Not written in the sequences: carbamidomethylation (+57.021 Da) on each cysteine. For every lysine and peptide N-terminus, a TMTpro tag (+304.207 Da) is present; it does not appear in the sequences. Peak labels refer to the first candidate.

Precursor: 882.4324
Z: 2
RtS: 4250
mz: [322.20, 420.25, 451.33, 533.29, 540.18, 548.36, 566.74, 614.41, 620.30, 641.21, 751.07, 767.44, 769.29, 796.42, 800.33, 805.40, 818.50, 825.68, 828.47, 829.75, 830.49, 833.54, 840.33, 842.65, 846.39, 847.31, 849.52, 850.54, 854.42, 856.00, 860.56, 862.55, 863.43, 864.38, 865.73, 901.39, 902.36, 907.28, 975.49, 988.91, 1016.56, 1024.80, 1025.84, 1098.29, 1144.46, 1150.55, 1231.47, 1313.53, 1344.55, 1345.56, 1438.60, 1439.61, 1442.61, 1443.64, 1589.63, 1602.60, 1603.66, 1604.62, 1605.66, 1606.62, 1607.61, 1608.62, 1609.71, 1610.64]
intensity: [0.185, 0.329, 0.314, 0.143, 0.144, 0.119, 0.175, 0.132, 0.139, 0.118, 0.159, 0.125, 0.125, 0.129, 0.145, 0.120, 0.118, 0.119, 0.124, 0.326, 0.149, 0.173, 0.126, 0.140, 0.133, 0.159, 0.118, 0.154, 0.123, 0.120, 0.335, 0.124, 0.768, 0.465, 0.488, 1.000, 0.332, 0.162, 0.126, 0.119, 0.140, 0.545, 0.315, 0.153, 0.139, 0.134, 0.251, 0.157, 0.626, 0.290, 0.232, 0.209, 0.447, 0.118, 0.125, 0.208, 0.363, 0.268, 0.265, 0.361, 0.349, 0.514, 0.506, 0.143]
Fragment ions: 322.20 y2 +FR | 614.41 y4 +YE | 800.33 y5 +W | 901.39 y6 +T | 1016.56 y7 +D | 1144.46 y8 +Q | 1231.47 y9 +S | 1344.55 y10 +L | 420.25 b1 +D | 533.29 b2 +L | 620.30 b3 +S | 863.43 b5 +QD | 1150.55 b7 +TW | 1313.53 b8 +Y | 1442.61 b9 +E | 1589.63 b10 +F | 846.39 b5-NH3 | 451.33 y3 or y6++ | 864.38 b5 M+1 | 902.36 y6 M+1 | 1345.56 y10 M+1 | 1443.64 b9 M+1
Top hit: DLSQDTWYEFR - 99%
Chemical formula: C74[13C]7H115N17[15N]2O25; Monoisotopic mass: 1762.8487 Da; Precursor error: +0.9 ppm; Share of listed intensity explained: 42%; Taxon: Homo sapiens; Stretches of unproven order: none

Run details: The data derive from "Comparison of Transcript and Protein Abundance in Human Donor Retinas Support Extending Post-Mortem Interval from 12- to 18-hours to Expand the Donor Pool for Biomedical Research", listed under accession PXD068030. Source species: Homo sapiens. Conditions of this sample: material: retina (macular punch inferior to fovea); mixed in multiplex: post-mortem interval 12 h and 18 h, 7 donors; fraction: high pH fraction 22% acetonitrile. Proteolytic enzyme: trypsin. Spectra were recorded on Orbitrap Eclipse using CID fragmentation. Fragment m/z values are accurate only to about 0.5.